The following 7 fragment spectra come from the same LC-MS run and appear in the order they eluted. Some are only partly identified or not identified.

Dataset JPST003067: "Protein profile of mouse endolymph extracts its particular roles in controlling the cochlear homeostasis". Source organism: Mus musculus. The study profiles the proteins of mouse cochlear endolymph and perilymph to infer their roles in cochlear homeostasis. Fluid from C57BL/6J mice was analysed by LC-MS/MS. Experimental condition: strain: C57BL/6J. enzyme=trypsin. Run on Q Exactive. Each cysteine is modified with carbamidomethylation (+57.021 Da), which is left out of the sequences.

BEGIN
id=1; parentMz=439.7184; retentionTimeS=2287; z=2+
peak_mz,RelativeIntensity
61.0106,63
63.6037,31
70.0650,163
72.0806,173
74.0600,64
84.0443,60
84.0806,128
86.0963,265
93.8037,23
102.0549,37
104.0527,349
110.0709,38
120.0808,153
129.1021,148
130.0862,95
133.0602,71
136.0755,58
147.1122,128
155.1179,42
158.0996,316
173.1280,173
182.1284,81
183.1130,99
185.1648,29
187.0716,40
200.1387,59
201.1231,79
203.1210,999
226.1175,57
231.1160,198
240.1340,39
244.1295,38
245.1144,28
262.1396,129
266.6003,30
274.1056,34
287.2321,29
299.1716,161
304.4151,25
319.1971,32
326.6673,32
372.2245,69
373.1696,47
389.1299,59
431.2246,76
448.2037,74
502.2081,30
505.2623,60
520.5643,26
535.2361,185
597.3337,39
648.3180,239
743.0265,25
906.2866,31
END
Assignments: y1 +K = 147.11, y2 +D = 262.14, y4 +GE = 448.20, y5 +S = 535.24, y6 +L = 648.32, b2 +MV = 231.12, y1-H2O = 129.10, y1-NH3 = 130.09, y2-H2O = 244.13, y2-NH3 = 245.11, y3-H2O = 373.17, a2 = 203.12, int(LS-CO) = 173.13, int(LS-H2O) = 183.11, int(GE) = 187.07, int(LS) = 201.12, int(SGE) = 274.11, int(SGED) = 389.13, V immonium = 72.08, E-H2O immonium = 84.04, K-NH3 immonium = 84.08, L/I immonium = 86.10, E immonium = 102.05, M immonium = 104.05
Possible peptides:
- MVLSGEDK [0.99]
Calculated mass: 877.4215 Da; Mass error: +0.8 ppm; Matched intensity: 66%; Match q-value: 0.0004; Precursor neutral mass: 877.422 Da

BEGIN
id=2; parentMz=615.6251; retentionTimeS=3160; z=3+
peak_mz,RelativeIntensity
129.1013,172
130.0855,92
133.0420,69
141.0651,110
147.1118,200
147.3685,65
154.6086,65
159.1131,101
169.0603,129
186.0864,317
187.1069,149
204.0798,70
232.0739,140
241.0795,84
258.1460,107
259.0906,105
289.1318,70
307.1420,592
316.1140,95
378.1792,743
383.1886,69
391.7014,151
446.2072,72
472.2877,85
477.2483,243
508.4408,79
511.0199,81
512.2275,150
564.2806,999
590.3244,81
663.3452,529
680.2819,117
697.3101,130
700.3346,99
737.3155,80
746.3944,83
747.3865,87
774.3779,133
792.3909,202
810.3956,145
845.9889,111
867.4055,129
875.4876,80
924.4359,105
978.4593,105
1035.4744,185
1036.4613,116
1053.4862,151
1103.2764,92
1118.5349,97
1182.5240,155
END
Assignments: y1 +K = 147.11, y2 +C = 307.14, y3 +A = 378.18, y4 +V = 477.25, y5 +S = 564.28, y6 +V = 663.35, y7 +E = 792.39, y9 +GE = 978.46, y10 +G = 1035.47, y13++ +HNL = 700.33, b2 +AN = 186.09, b4 +LM(+15.99) = 446.21, b6 +HN = 697.31, b7 +L = 810.40, b8 +G = 867.41, b9 +G = 924.44, b10 +E = 1053.49, b11 +E = 1182.52, y1-H2O = 129.10, y1-NH3 = 130.09, y2-H2O = 289.13, y7-H2O = 774.38, b2-NH3 = 169.06, b6-NH3 = 680.28, b7-CH4SO = 746.39, b10-NH3 = 1036.46, int(VS-CO) = 159.11, int(VS) = 187.11, int(AC-CO) = 204.08, int(AC) = 232.07, int(EE-H2O) = 241.08, int(SVA) = 258.15, int(EE) = 259.09, int(GEE) = 316.11, int(NLM(+15.99)H) = 512.23, C(cam) immonium = 133.04
Possible peptides:
- ANLM(+15.99)HNLGGEEVSVACK [0.99]
Calculated mass: 1843.8557 Da; Mass error: -1.2 ppm; Matched intensity: 84%; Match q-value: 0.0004; Precursor neutral mass: 1843.853 Da

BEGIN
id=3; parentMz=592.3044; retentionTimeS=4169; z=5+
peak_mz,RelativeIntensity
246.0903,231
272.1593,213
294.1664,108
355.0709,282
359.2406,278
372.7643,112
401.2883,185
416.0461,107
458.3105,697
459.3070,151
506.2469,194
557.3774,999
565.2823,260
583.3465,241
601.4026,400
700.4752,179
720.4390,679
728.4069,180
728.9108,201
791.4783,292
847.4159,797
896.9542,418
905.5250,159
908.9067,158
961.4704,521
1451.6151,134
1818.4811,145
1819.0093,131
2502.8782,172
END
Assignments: y3 +LAR = 359.24, y4 +V = 458.31, y5 +V = 557.38, y6 +Y = 720.44, y7 +A = 791.48, y8 +N = 905.53, b15++ = 847.42, b15+++ = 565.28, b16++ +V = 896.95, b17++ +E = 961.47, int(MN) = 246.09
Possible peptides:
- KSEHHLYKPQASSAEVEMNAYVVLAR [0.90]
Calculated mass: 2956.4865 Da; Mass error: -0.3 ppm; Matched intensity: 62%; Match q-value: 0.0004; Precursor neutral mass: 2956.486 Da

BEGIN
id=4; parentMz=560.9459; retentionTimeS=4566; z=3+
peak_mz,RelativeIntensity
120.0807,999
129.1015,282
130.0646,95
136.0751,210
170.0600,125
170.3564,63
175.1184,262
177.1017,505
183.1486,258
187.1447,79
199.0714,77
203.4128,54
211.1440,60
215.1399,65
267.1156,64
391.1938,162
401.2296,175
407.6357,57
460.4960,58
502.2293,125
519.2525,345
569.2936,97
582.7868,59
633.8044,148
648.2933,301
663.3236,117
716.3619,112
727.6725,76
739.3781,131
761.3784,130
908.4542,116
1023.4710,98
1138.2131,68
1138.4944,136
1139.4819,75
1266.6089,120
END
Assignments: y1 +R = 175.12, y3 +SE = 391.19, y4 +Q = 519.25, y5 +E = 648.29, y6 +L = 761.38, y7 +F = 908.45, y8 +D = 1023.47, y9 +D = 1138.49, y10 +K = 1266.61, y10++ = 633.80, y4-NH3 = 502.23, a2 = 177.10, int(PI-CO) = 183.15, int(PI) = 211.14, int(PIKDD) = 569.29, int(PIKDDF) = 716.36, F immonium = 120.08
Possible peptides:
- GFPIKDDFLEQSER [0.99]
Calculated mass: 1679.8155 Da; Mass error: +0.2 ppm; Matched intensity: 67%; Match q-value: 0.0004; Precursor neutral mass: 1679.816 Da

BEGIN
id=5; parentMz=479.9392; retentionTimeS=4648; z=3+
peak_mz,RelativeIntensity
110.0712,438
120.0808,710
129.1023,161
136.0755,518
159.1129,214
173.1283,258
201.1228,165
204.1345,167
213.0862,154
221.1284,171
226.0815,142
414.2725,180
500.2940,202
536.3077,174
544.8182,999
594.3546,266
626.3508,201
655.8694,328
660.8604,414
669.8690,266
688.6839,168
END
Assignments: none
Possible peptides: none found
Precursor neutral mass: 1436.796 Da

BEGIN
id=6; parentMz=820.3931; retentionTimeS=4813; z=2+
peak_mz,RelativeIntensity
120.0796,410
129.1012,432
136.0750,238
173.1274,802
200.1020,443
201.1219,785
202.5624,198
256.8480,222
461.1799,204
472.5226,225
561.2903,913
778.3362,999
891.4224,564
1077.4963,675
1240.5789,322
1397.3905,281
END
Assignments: y5 = 561.29, y7 +GC = 778.34, y8 +L = 891.42, y9 +W = 1077.50, y10 +Y = 1240.58, b2 +SI = 201.12, y1-H2O = 129.10, a2 = 173.13, int(AQ) = 200.10, Y immonium = 136.08
Possible peptides:
- SIAQYWLGCPTSEK [0.90]
Calculated mass: 1638.7712 Da; Mass error: +0.3 ppm; Matched intensity: 80%; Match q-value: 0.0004; Precursor neutral mass: 1638.772 Da

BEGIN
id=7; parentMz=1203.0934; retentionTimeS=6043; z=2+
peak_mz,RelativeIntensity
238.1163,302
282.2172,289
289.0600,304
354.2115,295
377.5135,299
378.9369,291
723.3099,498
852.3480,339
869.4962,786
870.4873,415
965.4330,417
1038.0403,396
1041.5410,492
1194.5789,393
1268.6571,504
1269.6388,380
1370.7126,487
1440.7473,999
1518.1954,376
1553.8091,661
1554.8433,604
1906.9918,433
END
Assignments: y7 = 869.50, y9 +GD = 1041.54, y11 +NL = 1268.66, y13 +AT = 1440.75, y14 +I = 1553.81, y17 +SHE = 1906.99, y19++ +PA = 1038.04, b7 = 723.31, b8 +E = 852.35, b9 +I = 965.43, precursor-NH3++ = 1194.58
Possible peptides:
- DQSPASHEIATNLGDFAISLYR [0.90]
Calculated mass: 2404.1659 Da; Mass error: +2.6 ppm; Matched intensity: 59%; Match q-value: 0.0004; Precursor neutral mass: 2404.172 Da